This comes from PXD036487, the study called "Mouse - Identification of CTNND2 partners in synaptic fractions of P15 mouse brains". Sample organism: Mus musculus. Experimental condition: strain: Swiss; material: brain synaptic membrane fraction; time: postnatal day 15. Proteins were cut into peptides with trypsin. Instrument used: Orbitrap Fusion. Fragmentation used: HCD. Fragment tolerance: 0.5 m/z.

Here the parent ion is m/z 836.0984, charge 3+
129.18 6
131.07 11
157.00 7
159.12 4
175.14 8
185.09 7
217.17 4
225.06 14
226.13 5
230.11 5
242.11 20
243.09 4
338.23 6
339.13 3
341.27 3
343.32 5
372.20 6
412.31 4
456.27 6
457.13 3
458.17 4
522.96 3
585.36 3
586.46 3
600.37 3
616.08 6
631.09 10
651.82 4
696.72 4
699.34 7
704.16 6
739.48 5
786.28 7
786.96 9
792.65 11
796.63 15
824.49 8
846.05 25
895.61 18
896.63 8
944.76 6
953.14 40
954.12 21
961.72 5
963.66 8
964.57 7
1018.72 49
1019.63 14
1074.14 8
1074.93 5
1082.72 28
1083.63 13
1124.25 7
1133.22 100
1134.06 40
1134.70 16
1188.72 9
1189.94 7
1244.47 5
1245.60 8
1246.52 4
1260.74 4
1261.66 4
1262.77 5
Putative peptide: IQTQMDVVNAFQSGSSIQGALRR
Confidence in the match: 99%
PTMs: none; Matched intensity: 51%; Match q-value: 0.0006; Protein: ATPase, Ca++ transporting, plasma membrane 1 (Atp2b1, A0A1W2P772); Protein positions: 182-204; Taxon: Mus musculus; Measured neutral mass: 2505.273 Da
Annotated peaks:
175.14,y1
225.06,b2-NH3
242.11,b2
343.32,b3
522.96,y10(2+)
585.36,b5-NH3
699.34,b6-H2O
704.16,y13(2+)
739.48,y14(2+)
792.65,y22-H2O(3+)
796.63,y15(2+)
846.05,y16(2+)
895.61,y17(2+)
953.14,y18(2+)
1018.72,y19(2+)
1082.72,y20(2+)
1133.22,y21(2+)